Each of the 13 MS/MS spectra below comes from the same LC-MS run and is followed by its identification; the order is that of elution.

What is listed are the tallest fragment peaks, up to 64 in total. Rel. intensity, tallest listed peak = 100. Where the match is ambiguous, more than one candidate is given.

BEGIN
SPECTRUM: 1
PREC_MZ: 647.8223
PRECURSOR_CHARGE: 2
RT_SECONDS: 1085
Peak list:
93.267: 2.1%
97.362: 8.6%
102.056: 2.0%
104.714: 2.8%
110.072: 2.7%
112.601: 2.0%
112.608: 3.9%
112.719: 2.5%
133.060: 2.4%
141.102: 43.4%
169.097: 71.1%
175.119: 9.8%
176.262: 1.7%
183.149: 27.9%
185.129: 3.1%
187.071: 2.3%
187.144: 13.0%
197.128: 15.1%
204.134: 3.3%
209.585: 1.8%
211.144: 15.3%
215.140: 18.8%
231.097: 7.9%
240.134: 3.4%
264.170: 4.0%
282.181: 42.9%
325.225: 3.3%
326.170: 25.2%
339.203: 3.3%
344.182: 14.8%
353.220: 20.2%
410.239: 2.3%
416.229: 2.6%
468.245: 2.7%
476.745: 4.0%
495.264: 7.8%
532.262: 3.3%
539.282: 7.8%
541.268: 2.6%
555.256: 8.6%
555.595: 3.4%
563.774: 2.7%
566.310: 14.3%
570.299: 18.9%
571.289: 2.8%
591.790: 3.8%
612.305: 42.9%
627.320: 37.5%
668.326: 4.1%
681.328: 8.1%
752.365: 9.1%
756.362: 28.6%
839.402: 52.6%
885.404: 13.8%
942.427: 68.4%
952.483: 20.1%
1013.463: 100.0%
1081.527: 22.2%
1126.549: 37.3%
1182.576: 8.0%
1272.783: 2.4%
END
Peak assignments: imm. E (102.056) | a2 (141.102) | b2 (169.097) | y1 (175.119) | int. PI-CO (183.149) | int. IA (185.129) | int. GE (187.071) | int. PI (211.144) | b3-H2O (264.170) | b3 (282.181) | a4 (325.225) | int. PIAG (339.203) | b4 (353.220) | b5 (410.239) | y4 (416.229) | int. PIAGE (468.245) | b6 (539.282) | y12²⁺ (563.774) | y6 (570.299) | y13²⁺ (612.305) | y7 (627.320) | b7 (668.326) | y8 (756.362) | y9 (885.404) | y10 (942.427) | y11 (1013.463) | y12 (1126.549)
Peptide: APIAGEEGPGPSGR
Estimated confidence: 99%
Other contenders: -
Monoisotopic mass: 1293.6313 Da; Precursor neutral mass: 1293.630 Da
Likely also present: ITEISADAGPHGK (2+), giving y2 (204.134) | b2 (215.140) | b3 (344.182) | y5 (495.264) | y7 (681.328) | y8 (752.365) | y9 (839.402) | y10 (952.483) | y11 (1081.527) | y12 (1182.576)

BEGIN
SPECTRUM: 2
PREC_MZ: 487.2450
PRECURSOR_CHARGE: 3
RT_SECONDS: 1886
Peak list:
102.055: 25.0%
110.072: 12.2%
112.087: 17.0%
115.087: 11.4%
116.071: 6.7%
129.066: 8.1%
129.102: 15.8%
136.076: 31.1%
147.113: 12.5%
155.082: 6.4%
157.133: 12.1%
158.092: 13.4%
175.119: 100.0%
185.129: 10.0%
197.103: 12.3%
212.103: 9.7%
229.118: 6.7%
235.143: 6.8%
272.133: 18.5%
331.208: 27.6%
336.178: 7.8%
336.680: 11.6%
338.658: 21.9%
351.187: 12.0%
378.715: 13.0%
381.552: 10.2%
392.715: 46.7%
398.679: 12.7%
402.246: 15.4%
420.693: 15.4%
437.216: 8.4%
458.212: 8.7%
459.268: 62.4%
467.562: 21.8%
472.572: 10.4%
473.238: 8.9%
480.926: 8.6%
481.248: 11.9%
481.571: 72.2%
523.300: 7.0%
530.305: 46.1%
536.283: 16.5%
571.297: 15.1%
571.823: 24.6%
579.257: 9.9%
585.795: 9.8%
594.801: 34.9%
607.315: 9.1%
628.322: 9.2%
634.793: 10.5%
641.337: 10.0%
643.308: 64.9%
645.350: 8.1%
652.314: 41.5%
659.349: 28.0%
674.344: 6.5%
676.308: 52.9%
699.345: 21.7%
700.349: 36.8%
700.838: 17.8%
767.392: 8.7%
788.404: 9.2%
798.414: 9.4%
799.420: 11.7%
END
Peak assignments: imm. R-NH3 (112.087) | int. PG (155.082) | y1-NH3 (158.092) | y1 (175.119) | b2 (272.133) | y6²⁺ (338.658) | b6²⁺ (392.715) | b3 (458.212) | precursor-NH3³⁺ (481.571) | b4 (571.297) | y5 (579.257) | b10²⁺ (585.795) | y10²⁺ (594.801) | b5 (628.322) | b11-NH3²⁺ (634.793) | b11²⁺ (643.308) | y11²⁺ (652.314) | y6 (676.308) | b6-NH3 (767.392)
Peptide: RDWLGRPGTMDR
Estimated confidence: 99%
Other contenders: -
Monoisotopic mass: 1458.7150 Da; Precursor neutral mass: 1458.713 Da
Likely also present: LGHEVYVEAGAGVR (3+), giving y3 (331.208) | y4 (402.246) | b4 (437.216) | y5 (459.268) | y6 (530.305) | b5 (536.283) | y7 (659.349) | b6 (699.345) | b7 (798.414)

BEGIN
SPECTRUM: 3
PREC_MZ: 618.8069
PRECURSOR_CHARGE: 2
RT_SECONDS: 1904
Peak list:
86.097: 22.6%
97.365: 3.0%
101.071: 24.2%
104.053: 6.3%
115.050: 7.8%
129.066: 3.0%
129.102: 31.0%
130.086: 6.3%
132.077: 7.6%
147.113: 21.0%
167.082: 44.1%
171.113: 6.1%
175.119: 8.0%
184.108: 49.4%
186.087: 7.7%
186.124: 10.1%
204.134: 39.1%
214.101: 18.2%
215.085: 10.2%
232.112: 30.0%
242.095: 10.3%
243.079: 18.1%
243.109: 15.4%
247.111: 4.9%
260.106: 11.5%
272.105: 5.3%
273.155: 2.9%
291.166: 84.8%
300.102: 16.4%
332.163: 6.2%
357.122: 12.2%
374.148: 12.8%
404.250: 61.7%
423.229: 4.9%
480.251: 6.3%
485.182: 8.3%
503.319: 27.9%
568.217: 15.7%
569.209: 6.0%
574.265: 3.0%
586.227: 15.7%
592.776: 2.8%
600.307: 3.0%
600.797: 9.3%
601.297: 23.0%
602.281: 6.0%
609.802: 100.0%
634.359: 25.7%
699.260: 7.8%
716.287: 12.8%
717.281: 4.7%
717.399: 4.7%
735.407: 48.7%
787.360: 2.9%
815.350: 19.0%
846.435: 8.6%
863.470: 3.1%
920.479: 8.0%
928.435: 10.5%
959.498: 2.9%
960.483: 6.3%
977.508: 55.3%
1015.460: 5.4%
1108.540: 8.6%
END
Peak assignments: imm. L/I (86.097) | a1 (101.071) | imm. M (104.053) | int. GG (115.050) | y1-H2O (129.102) | y1-NH3 (130.086) | y1 (147.113) | int. GQ (186.087) | y2-H2O (186.124) | y2 (204.134) | a2 (232.112) | b2-H2O (242.095) | b2-NH3 (243.079) | int. GGQ (243.109) | b2 (260.106) | y3-H2O (273.155) | y3 (291.166) | b3-NH3 (300.102) | int. TMV (332.163) | b4-NH3 (357.122) | b4 (374.148) | y4 (404.250) | y8-H2O²⁺ (423.229) | y10-H2O²⁺ (480.251) | b5-NH3 (485.182) | y5 (503.319) | b6-NH3 (586.227) | precursor-H2O²⁺ (609.802) | y6 (634.359) | b7-H2O (716.287) | y7-H2O (717.399) | y7 (735.407) | b8-H2O (815.350) | y8-NH3 (846.435) | y8 (863.470) | y9 (920.479) | b9-H2O (928.435) | y10-H2O (959.498) | y10-NH3 (960.483) | y10 (977.508) | y11 (1108.540)
Peptide: QMGGQTMVLSGK
Estimated confidence: 99%
Other contenders: -
Monoisotopic mass: 1235.6002 Da; Precursor neutral mass: 1235.599 Da

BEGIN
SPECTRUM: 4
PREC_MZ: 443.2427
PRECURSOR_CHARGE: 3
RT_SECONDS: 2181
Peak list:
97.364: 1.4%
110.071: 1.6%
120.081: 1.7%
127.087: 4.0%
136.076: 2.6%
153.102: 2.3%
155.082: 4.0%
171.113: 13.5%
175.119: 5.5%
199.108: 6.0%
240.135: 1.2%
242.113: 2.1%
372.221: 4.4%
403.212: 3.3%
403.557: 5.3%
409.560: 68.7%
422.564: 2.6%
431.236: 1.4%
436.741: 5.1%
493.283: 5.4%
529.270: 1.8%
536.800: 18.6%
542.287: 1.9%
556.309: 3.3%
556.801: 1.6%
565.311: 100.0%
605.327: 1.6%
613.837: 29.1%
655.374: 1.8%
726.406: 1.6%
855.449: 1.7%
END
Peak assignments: int. PG-CO (127.087) | int. PG (155.082) | a2 (171.113) | y1 (175.119) | b2 (199.108) | int. PGS (242.113) | y6²⁺ (372.221) | y3 (403.212) | y11³⁺ (409.560) | y7²⁺ (436.741) | y8²⁺ (493.283) | y9²⁺ (536.800) | y4-NH3 (542.287) | y10-H2O²⁺ (556.309) | y10-NH3²⁺ (556.801) | y10²⁺ (565.311) | y11-NH3²⁺ (605.327) | y11²⁺ (613.837) | y5-NH3 (655.374) | y6-NH3 (726.406) | y7-NH3 (855.449)
Peptide: TPGSIEAIRPMR
Estimated confidence: 99%
Other contenders: -
Monoisotopic mass: 1326.7078 Da; Precursor neutral mass: 1326.706 Da

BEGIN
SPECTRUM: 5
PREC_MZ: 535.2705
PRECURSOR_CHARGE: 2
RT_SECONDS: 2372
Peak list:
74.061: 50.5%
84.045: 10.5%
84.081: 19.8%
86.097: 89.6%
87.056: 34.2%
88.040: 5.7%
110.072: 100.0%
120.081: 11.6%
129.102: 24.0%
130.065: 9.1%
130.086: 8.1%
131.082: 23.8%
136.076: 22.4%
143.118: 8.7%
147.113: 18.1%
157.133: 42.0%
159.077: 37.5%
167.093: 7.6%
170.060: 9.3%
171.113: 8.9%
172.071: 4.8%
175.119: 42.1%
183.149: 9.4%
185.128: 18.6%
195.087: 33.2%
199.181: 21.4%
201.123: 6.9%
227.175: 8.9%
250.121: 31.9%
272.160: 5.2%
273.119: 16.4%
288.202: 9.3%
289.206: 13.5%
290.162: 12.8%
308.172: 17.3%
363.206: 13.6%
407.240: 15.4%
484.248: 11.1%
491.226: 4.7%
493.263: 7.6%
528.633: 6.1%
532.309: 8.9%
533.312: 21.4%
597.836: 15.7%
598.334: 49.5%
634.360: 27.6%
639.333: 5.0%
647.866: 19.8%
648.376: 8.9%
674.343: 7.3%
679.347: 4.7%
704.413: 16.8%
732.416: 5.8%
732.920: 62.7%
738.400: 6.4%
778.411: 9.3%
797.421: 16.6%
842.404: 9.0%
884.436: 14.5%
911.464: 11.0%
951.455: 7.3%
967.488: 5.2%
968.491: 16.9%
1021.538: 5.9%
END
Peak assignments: a1 (74.061) | imm. K-NH3 (84.081) | imm. L/I (86.097) | imm. N (87.056) | y1-H2O (129.102) | y1-NH3 (130.086) | a2 (131.082) | imm. Y (136.076) | y1 (147.113) | b2 (159.077) | y2 (250.121) | int. TGL (272.160) | b3 (273.119) | y3 (363.206) | y5 (533.312) | y6 (634.360) | y7 (797.421) | y8 (911.464) | y9-NH3 (951.455) | y9 (968.491)
Peptide: TGNYTGLICK
Estimated confidence: 90%
Other contenders: -
Precursor neutral mass: 1068.526 Da

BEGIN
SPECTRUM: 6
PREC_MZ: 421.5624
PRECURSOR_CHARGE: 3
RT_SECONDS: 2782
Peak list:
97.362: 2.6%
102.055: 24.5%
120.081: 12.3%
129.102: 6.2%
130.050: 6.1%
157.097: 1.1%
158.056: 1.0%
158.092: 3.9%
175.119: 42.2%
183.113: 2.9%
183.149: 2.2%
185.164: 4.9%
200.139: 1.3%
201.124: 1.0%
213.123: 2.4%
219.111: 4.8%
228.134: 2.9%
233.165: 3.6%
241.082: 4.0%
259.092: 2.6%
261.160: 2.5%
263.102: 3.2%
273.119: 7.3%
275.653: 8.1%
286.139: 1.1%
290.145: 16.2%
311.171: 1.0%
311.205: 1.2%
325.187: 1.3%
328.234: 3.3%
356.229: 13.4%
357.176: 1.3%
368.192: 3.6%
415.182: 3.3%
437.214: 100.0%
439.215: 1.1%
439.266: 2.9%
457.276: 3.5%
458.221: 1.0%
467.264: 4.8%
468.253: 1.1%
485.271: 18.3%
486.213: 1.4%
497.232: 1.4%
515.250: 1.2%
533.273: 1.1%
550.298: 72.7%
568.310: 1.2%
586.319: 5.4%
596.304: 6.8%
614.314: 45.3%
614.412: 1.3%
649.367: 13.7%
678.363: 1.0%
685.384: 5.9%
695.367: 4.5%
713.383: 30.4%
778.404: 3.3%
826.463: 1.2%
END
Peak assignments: imm. E (102.055) | b3-H2O²⁺ (120.081) | int. GV-CO (129.102) | int. GV (157.097) | y1-NH3 (158.092) | y1 (175.119) | b2-NH3 (183.113) | b2 (200.139) | y3²⁺ (219.111) | int. AGV (228.134) | int. IF-CO (233.165) | int. EE-H2O (241.082) | int. EE (259.092) | int. IF (261.160) | int. FD (263.102) | y2-NH3 (273.119) | y4²⁺ (275.653) | int. GVE (286.139) | y2 (290.145) | y5²⁺ (325.187) | a4 (328.234) | b4 (356.229) | int. AGVE (357.176) | int. GVEE (415.182) | y3 (437.214) | a5 (457.276) | b5-H2O (467.264) | b5 (485.271) | y4-NH3 (533.273) | y4 (550.298) | a6 (586.319) | b6-H2O (596.304) | b6 (614.314) | y5 (649.367) | a7 (685.384) | b7-H2O (695.367) | b7 (713.383) | y6 (778.404) | b8 (826.463)
Peptide: KAGVEEVIFDR
Estimated confidence: 99%
Other contenders: -
Monoisotopic mass: 1261.6667 Da; Precursor neutral mass: 1261.665 Da

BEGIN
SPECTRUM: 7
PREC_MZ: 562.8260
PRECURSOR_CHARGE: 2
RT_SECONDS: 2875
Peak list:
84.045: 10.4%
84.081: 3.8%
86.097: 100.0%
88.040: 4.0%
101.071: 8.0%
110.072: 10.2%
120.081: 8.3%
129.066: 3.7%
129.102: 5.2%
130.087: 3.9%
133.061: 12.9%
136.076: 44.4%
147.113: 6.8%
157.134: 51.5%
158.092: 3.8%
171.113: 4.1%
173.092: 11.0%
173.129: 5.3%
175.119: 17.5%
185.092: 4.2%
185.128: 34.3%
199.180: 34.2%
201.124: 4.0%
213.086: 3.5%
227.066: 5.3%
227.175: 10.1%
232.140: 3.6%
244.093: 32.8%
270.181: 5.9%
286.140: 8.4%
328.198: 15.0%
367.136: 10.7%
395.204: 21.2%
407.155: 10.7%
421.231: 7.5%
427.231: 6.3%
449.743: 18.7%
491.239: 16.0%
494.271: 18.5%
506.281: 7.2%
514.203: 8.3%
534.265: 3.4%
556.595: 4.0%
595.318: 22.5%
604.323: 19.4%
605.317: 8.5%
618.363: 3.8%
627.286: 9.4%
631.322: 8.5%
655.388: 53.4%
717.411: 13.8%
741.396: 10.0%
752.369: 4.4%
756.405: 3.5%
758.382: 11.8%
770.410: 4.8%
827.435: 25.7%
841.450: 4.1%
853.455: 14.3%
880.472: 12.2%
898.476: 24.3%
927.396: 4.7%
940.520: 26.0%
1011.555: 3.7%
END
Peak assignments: imm. Q-NH3 (84.045) | imm. L/I (86.097) | imm. D (88.040) | imm. Q (101.071) | a2 (157.134) | y1-NH3 (158.092) | y1 (175.119) | b2 (185.128) | int. LGD (286.140) | y6²⁺ (328.198) | y6 (655.388) | y7 (770.410) | y8 (827.435) | y9 (940.520)
Peptide: AILGDPQALAR
Estimated confidence: 85%
Other contenders: LLGPIHEAFK, probability 5%
More than one sequence is compatible with the scan.
Monoisotopic mass: 1123.6350 Da; Precursor neutral mass: 1123.637 Da

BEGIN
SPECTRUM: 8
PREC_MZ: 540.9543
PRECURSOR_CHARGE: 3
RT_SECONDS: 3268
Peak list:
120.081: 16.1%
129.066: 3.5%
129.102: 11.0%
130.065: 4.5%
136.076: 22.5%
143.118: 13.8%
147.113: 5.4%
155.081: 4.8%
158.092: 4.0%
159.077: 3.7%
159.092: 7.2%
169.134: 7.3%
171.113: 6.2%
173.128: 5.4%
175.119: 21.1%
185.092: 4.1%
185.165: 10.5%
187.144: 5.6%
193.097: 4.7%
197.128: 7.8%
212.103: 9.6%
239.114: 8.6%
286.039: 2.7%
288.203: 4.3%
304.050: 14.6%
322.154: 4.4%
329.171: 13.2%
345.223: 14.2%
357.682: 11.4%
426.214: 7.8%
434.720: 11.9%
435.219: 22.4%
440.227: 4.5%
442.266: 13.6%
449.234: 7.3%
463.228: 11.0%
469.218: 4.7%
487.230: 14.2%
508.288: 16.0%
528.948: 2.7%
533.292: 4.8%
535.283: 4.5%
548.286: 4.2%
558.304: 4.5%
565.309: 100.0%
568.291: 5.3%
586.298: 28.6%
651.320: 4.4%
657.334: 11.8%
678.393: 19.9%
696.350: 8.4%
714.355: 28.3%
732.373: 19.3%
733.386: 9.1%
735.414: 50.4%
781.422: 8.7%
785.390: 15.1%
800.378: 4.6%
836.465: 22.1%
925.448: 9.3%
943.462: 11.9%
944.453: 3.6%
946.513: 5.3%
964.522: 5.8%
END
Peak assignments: imm. F (120.081) | int. AG (129.066) | imm. Y (136.076) | int. VA-CO (143.118) | y1-NH3 (158.092) | int. TG (159.077) | int. VA (171.113) | y1 (175.119) | b2 (239.114) | y2 (288.203) | b3-H2O (322.154) | b6²⁺ (329.171) | y3 (345.223) | b7²⁺ (357.682) | b9-H2O²⁺ (434.720) | b10-H2O²⁺ (463.228) | b4-H2O (469.218) | b4 (487.230) | y4 (508.288) | precursor-NH3³⁺ (535.283) | y5-NH3 (548.286) | a5 (558.304) | y5 (565.309) | b5-H2O (568.291) | b5 (586.298) | b6 (657.334) | y6 (678.393) | b7-H2O (696.350) | b7 (714.355) | y7 (735.414) | b8 (785.390) | y8 (836.465) | b10-H2O (925.448) | b10 (943.462) | y10-H2O (946.513) | y10 (964.522)
Peptide: HTTFVAGATGIGYGLR
Estimated confidence: 99%
Other contenders: -
Monoisotopic mass: 1619.8420 Da; Precursor neutral mass: 1619.841 Da

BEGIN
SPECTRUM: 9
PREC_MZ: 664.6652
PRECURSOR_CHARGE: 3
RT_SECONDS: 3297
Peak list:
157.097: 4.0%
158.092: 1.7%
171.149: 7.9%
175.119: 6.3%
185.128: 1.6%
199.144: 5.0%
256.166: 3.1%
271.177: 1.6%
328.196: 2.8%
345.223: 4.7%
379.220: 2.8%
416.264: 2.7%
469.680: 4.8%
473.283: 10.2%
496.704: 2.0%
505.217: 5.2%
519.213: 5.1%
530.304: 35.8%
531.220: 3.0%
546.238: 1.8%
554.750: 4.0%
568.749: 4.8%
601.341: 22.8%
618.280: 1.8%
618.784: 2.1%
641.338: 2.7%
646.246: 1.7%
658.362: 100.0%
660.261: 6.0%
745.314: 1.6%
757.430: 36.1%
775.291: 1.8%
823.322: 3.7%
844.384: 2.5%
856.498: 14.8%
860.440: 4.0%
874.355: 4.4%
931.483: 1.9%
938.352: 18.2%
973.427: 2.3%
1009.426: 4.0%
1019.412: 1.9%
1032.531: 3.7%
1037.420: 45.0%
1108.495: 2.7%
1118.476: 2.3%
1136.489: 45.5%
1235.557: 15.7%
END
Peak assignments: int. VG (157.097) | y1-NH3 (158.092) | int. VV-CO (171.149) | y1 (175.119) | int. VV (199.144) | int. VVG (256.166) | y2-NH3 (271.177) | y3-NH3 (328.196) | y3 (345.223) | y9²⁺ (379.220) | y4 (416.264) | b7²⁺ (469.680) | y5 (473.283) | b8²⁺ (519.213) | y6 (530.304) | b4 (531.220) | b9²⁺ (568.749) | y7 (601.341) | b10²⁺ (618.280) | b10²⁺ 13C (618.784) | y8-NH3 (641.338) | y8 (658.362) | b5 (660.261) | y9 (757.430) | b6 (823.322) | y10 (856.498) | b7 (938.352) | a8 (1009.426) | b8-H2O (1019.412) | b8 (1037.420) | a9 (1108.495) | b9-H2O (1118.476) | b9 (1136.489) | b10 (1235.557)
Peptide: YETHEYDVVVVGAGGAGLR
Estimated confidence: 99%
Other contenders: -
Monoisotopic mass: 1990.9749 Da; Precursor neutral mass: 1990.974 Da

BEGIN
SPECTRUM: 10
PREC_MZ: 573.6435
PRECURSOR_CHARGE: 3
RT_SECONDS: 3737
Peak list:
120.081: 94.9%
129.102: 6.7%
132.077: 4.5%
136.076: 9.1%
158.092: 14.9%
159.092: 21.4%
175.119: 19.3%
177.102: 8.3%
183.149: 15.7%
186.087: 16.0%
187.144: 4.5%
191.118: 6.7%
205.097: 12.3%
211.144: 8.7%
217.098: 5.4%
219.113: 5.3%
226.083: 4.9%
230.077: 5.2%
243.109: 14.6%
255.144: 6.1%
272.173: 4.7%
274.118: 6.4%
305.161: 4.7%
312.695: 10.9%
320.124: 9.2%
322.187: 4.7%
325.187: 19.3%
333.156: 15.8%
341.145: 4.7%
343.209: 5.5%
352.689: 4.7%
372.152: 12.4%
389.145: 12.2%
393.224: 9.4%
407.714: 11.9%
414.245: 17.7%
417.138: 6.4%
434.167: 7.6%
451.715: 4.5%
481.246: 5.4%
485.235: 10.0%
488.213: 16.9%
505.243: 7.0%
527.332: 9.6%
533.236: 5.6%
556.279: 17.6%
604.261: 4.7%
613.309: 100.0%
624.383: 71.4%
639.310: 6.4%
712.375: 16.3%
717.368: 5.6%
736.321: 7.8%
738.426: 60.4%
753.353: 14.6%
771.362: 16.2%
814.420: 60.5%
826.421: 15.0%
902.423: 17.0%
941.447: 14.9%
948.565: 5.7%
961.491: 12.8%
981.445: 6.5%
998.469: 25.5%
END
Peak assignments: y1-NH3 (158.092) | y1 (175.119) | b2-NH3 (226.083) | b2 (243.109) | y2-NH3 (255.144) | y2 (272.173) | y6²⁺ (312.695) | int. NPL (325.187) | y3 (343.209) | b3 (372.152) | y4 (414.245) | b4 (485.235) | y5 (527.332) | y6 (624.383) | b6-H2O (639.310) | y7 (738.426) | b7-H2O (753.353) | b7 (771.362) | y9 (948.565)
Peptide: NQELATNPLNPLAAPR
Estimated confidence: 99%
Other contenders: -
Monoisotopic mass: 1717.9111 Da; Precursor neutral mass: 1717.909 Da
Likely also present: NAFPNELWR (2+), giving b2 (186.087) | b3 (333.156) | y5 (717.368) | y6 (814.420) | y7 (961.491)

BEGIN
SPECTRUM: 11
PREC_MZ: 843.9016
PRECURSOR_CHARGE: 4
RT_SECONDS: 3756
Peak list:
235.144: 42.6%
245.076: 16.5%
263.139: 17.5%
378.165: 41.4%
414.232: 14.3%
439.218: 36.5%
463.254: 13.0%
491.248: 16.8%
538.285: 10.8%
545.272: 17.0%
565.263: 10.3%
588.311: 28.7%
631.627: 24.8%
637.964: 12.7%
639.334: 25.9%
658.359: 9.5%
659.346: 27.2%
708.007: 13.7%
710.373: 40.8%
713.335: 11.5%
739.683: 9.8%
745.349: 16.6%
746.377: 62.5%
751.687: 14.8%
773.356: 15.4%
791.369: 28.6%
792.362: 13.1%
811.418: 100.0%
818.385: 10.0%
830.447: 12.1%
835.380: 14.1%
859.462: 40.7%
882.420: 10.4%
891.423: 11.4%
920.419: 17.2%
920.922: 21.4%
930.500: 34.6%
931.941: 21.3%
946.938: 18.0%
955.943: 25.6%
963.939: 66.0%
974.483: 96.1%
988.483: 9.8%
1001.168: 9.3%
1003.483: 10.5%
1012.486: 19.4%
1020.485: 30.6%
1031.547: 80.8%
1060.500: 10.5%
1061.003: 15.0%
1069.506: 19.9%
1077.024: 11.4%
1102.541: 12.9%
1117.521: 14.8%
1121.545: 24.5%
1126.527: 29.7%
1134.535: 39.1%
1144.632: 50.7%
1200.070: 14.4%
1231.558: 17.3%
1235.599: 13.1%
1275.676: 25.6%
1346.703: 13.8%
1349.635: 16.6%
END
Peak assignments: int. VY-CO (235.144) | b2 (245.076) | int. VY (263.139) | y3 (439.218) | y4 (538.285) | b6-H2O (565.263) | y5 (639.334) | y6 (710.373) | b19³⁺ (713.335) | b8-H2O (773.356) | b8 (791.369) | y7 (811.418) | b15-H2O²⁺ (818.385) | b16-H2O²⁺ (882.420) | b16²⁺ (891.423) | b17-H2O²⁺ (946.938) | b17²⁺ (955.943) | y8 (974.483) | b18-H2O²⁺ (1003.483) | b18²⁺ (1012.486) | b19-H2O²⁺ (1060.500) | b19-H2O²⁺ 13C (1061.003) | b19²⁺ (1069.506) | b20-H2O²⁺ (1117.521) | y9 (1121.545) | b20²⁺ (1126.527) | b21²⁺ (1200.070) | y10 (1235.599) | y11 (1349.635)
Peptide: EDAGPLAHPPRPDHYQEINNFYTATVYEK
Estimated confidence: 90%
Other contenders: -
Monoisotopic mass: 3371.5847 Da; Precursor neutral mass: 3371.577 Da

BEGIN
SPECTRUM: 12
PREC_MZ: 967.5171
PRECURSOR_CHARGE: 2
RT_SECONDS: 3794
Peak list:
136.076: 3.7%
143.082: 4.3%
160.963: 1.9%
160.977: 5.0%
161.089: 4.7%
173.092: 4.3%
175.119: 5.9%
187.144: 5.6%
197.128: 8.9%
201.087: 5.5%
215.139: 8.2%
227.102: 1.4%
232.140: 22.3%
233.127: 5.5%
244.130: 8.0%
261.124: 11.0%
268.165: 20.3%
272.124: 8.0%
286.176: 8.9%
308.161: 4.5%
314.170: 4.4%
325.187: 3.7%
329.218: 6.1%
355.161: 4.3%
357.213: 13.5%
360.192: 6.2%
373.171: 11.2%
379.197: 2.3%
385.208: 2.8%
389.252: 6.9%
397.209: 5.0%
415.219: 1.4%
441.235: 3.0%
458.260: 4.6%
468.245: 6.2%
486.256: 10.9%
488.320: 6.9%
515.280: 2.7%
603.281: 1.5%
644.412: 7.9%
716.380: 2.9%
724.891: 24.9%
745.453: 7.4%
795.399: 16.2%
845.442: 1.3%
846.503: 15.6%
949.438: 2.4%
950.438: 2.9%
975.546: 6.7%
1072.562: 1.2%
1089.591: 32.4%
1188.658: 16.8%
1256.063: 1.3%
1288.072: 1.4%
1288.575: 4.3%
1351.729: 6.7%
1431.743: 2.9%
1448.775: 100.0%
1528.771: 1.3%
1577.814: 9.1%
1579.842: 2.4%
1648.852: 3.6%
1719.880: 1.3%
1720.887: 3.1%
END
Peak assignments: imm. Y (136.076) | int. AA (143.082) | int. TA (173.092) | y1 (175.119) | a2 (187.144) | b2-H2O (197.128) | int. AE (201.087) | b2 (215.139) | int. EP (227.102) | int. PY-CO (233.127) | int. TAA (244.130) | int. PY (261.124) | b3-H2O (268.165) | int. AAE (272.124) | b3 (286.176) | a4 (329.218) | b4 (357.213) | int. PYV (360.192) | int. TAAE (373.171) | y3 (389.252) | a5 (458.260) | b5-H2O (468.245) | b5 (486.256) | y4 (488.320) | int. PYVNE (603.281) | y6 (644.412) | y13-NH3²⁺ (716.380) | y13²⁺ (724.891) | y7 (745.453) | b8 (845.442) | y8 (846.503) | y9 (975.546) | y10-NH3 (1072.562) | y10 (1089.591) | y11 (1188.658) | y12 (1351.729) | y13-NH3 (1431.743) | y13 (1448.775) | y14 (1577.814) | y15 (1648.852) | y16 (1719.880)
Peptide: LTAAEPYVNETTGVVTLR
Estimated confidence: 99%
Other contenders: -
Monoisotopic mass: 1933.0157 Da; Precursor neutral mass: 1933.020 Da

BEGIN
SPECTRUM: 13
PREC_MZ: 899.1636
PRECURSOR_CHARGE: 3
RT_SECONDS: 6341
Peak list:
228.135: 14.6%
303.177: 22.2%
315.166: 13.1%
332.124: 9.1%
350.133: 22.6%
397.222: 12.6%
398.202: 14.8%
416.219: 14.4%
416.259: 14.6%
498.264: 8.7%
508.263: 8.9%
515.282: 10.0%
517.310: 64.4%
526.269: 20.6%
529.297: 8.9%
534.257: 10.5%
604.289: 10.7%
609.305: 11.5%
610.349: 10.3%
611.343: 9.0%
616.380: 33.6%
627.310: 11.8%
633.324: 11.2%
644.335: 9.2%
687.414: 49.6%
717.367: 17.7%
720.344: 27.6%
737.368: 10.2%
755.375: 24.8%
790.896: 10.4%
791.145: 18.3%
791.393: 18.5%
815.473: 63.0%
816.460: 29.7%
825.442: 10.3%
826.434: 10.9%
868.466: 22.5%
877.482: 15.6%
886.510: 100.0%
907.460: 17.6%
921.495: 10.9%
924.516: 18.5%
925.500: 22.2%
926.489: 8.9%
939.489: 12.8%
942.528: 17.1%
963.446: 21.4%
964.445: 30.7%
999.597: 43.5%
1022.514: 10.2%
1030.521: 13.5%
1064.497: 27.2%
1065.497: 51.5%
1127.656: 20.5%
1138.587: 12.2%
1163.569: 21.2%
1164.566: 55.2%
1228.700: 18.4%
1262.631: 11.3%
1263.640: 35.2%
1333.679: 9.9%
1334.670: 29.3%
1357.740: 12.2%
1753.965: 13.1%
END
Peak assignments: b2 (228.135) | y2 (303.177) | b3 (315.166) | int. PLW (397.222) | b4-H2O (398.202) | b4 (416.219) | y3 (416.259) | y4 (517.310) | int. PLWE (526.269) | b5 (529.297) | b6-H2O (610.349) | b6-NH3 (611.343) | y5 (616.380) | int. PLWET (627.310) | y6 (687.414) | int. PLWETQ (755.375) | y7 (815.473) | b8-H2O (825.442) | b8-NH3 (826.434) | y15-H2O²⁺ (868.466) | y15²⁺ (877.482) | y8 (886.510) | b9-H2O (924.516) | b9-NH3 (925.500) | b9 (942.528) | y9 (999.597) | y10 (1127.656) | y11 (1228.700) | y12 (1357.740) | y15 (1753.965)
Peptide: INSTLVNTVPLWETQLAQAVTIQR
Estimated confidence: 99%
Other contenders: -
Monoisotopic mass: 2694.4705 Da; Precursor neutral mass: 2694.469 Da

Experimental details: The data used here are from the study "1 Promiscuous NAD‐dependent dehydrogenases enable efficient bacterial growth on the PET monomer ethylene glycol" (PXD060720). The sample is from Paracoccus denitrificans SD1. The sample: material: cells. Proteolysis: trypsin. Data were collected with HCD fragmentation on Orbitrap Exploris 480.